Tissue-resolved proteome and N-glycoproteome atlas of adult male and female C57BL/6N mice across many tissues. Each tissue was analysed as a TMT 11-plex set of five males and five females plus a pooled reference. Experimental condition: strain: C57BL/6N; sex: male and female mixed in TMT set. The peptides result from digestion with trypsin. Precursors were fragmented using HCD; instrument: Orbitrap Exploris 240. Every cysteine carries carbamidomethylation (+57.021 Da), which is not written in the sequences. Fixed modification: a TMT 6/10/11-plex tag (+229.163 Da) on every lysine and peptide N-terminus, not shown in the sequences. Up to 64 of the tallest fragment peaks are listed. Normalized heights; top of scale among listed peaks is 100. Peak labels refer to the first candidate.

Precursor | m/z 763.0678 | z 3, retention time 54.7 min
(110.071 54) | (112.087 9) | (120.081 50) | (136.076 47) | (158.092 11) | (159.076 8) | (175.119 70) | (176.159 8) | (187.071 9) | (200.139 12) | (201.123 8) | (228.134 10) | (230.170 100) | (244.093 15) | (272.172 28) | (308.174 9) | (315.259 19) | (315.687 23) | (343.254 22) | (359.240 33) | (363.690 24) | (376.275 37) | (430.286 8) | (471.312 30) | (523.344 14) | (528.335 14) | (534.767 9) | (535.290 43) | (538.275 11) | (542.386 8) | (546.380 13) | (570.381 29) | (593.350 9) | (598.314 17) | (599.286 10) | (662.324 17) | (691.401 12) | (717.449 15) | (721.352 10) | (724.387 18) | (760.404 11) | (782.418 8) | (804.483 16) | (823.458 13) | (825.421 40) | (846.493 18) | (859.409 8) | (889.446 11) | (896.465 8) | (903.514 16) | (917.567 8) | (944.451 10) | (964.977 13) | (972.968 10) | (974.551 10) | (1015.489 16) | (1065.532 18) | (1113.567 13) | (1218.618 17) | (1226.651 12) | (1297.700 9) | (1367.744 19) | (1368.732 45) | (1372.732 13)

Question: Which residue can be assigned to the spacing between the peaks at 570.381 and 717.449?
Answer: Here the gap is 147.068, a match for phenylalanine (F) with its residue mass of 147.068.

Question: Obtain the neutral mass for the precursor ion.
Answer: Multiplying (m/z − 1.00728) by 3 gives a neutral mass of 2286.182 Da.

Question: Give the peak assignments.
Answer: 175.12 [y1 +R]; 359.24 [y3 +AL]; 315.69 [y5++ +RD]; 535.29 [y9++]; 721.35 [y13++]; 859.41 [y15++ +FE]; 972.97 [y17++ +QV]; 343.25 [b1 +I]; 471.31 [b2 +Q]; 570.38 [b3 +V]; 717.45 [b4 +F]; 846.49 [b5 +E]; 903.51 [b6 +G]; 974.55 [b7 +A]; 1218.62 [b9 +ED]; 964.98 [b15++]; 158.09 [y1-NH3]; 825.42 [y7-NH3]; 315.26 [a1]; 542.39 [a3]; 112.09 [immonium R-NH3]; 120.08 [immonium F]; 230.17 [intact tag]

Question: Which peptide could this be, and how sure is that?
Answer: IQVFEGAEDNLPDRDALR
Match confidence: 99%
Lower-ranked matches: n/a

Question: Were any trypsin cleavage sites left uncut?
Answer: It contains 1, located after R14.

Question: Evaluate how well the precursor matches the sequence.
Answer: The calculated m/z comes out at 763.0675, for an error of +0.4 ppm.

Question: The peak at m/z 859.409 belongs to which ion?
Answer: m/z: 859.409 | Ion: y15++ | Description: the last 15 residues (FEGAEDNLPDRDALR), charge 2+